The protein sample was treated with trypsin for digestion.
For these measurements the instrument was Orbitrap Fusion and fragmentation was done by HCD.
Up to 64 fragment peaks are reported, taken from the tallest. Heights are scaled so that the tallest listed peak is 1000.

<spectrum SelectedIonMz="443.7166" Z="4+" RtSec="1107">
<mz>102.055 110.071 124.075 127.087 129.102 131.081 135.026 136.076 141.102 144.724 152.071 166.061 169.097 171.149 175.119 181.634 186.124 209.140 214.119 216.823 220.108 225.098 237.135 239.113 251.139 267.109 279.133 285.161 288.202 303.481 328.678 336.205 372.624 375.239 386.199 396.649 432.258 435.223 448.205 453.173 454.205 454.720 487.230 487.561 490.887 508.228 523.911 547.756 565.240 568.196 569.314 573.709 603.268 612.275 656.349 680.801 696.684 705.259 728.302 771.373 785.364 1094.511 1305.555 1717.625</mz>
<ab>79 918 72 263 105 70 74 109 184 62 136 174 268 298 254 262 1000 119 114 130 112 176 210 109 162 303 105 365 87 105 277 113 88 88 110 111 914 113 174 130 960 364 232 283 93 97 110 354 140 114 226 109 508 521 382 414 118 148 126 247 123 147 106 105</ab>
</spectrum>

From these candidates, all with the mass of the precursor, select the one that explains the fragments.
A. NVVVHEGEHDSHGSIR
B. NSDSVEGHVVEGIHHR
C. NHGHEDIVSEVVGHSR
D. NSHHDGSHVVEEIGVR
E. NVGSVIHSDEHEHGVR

Option A, NVVVHEGEHDSHGSIR. The b and y ion matches total 18 for A, 2 for B, 1 for C, 1 for D and 2 for E.

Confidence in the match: 0.99
Ions assigned: immonium E at 102.06; immonium H at 110.07; y1 at 175.12; a2 at 186.12; internal VH-CO at 209.14; b2 at 214.12; internal SH at 225.10; internal VH at 237.14; internal HE-CO at 239.11; internal HE at 267.11; y5^2 at 285.16; y2 at 288.20; y8^3 at 303.48; y6^2 at 328.68; internal VVH at 336.21; y3 at 375.24; y4 at 432.26; internal HEGE at 453.17; y12^3 at 454.21; y8^2 at 454.72; y13^3 at 487.23; y13^3+i at 487.56; y10^2 at 547.76; y5 at 569.31; y11-H2O^2 at 603.27; y11^2 at 612.28; y6 at 656.35; y12^2 at 680.80; y7 at 771.37; y10 at 1094.51